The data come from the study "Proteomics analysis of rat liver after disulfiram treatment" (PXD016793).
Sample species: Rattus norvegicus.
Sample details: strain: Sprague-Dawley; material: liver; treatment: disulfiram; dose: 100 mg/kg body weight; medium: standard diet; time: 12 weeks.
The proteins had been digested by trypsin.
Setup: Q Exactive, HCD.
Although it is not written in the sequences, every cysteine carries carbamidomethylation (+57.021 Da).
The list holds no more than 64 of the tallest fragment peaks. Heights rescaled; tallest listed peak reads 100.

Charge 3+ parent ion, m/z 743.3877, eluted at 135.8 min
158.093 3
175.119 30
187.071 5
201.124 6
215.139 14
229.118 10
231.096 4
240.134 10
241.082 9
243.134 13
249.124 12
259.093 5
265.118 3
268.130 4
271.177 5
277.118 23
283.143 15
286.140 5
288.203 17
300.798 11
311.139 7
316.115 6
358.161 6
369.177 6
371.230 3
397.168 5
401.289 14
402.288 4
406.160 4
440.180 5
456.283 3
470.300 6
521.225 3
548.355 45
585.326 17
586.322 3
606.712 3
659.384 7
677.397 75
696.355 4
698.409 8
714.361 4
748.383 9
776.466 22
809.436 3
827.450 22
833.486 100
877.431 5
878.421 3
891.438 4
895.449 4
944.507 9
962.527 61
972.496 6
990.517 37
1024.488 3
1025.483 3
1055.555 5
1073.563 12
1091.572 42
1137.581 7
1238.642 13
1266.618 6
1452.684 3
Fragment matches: 175.12 [y1 +R]; 288.20 [y2 +L]; 401.29 [y3 +L]; 548.36 [y4 +F]; 677.40 [y5 +E]; 776.47 [y6 +V]; 833.49 [y7 +G]; 962.53 [y8 +E]; 1091.57 [y9 +E]; 1238.64 [y10 +F]; 243.13 [b2 +LE]; 371.23 [b3 +K]; 470.30 [b4 +V]; 585.33 [b5 +D]; 698.41 [b6 +L]; 827.45 [b7 +E]; 990.52 [b8 +Y]; 1137.58 [b9 +F]; 1266.62 [b10 +E]; 1452.68 [b12 +EG]; 158.09 [y1-NH3]; 271.18 [y2-NH3]; 659.38 [y5-H2O]; 1073.56 [y9-H2O]; 809.44 [b7-H2O]; 972.50 [b8-H2O]; 215.14 [a2]; 187.07 [internal EG]; 201.12 [internal DL-CO]; 229.12 [internal DL]; 231.10 [internal EE-CO]; 241.08 [internal EE-H2O]; 249.12 [internal FE-CO]; 259.09 [internal EE]; 268.13 [internal EGV-H2O]; 277.12 [internal FE]; 283.14 [internal YF-CO]; 286.14 [internal EGV]; 311.14 [internal YF]; 316.12 [internal EEG]; 358.16 [internal DLE]; 406.16 [internal FEE]; 440.18 [internal EYF]; 456.28 [internal KVDL]; 521.23 [internal DLEY]
Suggested sequence: LEKVDLEYFEEGVEFLLR (confidence 0.99)
Elemental formula: C104H158N22O32
Monoisotopic mass: 2227.1413 Da
Intensity explained: 88%
Cleavages seen: 16 of 17
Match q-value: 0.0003
Measured neutral mass: 2227.141 Da
Order not fixed by the main ion series: L1-E2